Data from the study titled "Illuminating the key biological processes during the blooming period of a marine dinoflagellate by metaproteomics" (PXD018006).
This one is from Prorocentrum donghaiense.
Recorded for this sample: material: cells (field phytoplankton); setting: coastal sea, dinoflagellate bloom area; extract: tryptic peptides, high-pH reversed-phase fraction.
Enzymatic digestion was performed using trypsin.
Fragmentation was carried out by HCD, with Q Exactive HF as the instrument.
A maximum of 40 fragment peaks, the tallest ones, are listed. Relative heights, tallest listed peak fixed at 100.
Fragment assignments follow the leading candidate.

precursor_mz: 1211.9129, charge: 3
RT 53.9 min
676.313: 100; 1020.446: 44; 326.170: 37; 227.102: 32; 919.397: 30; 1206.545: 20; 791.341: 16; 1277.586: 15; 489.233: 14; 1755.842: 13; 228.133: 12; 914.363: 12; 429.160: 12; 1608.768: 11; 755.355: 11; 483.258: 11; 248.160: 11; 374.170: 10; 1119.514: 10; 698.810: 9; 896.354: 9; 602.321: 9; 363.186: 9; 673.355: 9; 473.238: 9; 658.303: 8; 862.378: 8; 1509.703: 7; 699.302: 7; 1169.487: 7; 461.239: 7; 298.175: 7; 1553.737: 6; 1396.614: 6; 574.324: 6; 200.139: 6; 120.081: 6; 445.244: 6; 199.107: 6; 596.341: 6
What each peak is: {"y2": 248.160, "y3": 363.186, "y6": 676.313, "y7": 791.341, "y8": 862.378, "y9": 919.397, "y10": 1020.446, "y11": 1119.514, "y12": 1206.545, "y13": 1277.586, "y15": 1553.737, "b9": 914.363, "b12": 1169.487, "b14": 1396.614, "b14 2+": 698.810, "b15": 1509.703, "b15 2+": 755.355, "b16": 1608.768, "b17": 1755.842, "y6-H2O": 658.303, "b9-H2O": 896.354, "int TP": 199.107, "int LN-CO": 200.139, "int PE": 227.102, "int LN": 228.133, "int PEV": 326.170, "int FPE": 374.170, "int DPSE": 429.160, "int VFPE": 473.238, "int PSALN": 483.258, "int PEVY": 489.233, "int PSALNI": 596.341, "int PEVYL": 602.321, "int PEVYLA": 673.355, "immonium F": 120.081}
Peptide call: EM[+15.9949]AEHAAGTPSALNIVFPEVYLASVTGADPSEDTK (confidence 70%); else EM[+15.9949]AAHAE[+14.0157]GSPSALNIVFPEVYLASVTGADPSEDTK (confidence 10%); else E[+14.0157]M[+15.9949]AAHAEGSPSALNIVFPEVYLASVTGADPSEDTK (confidence 10%)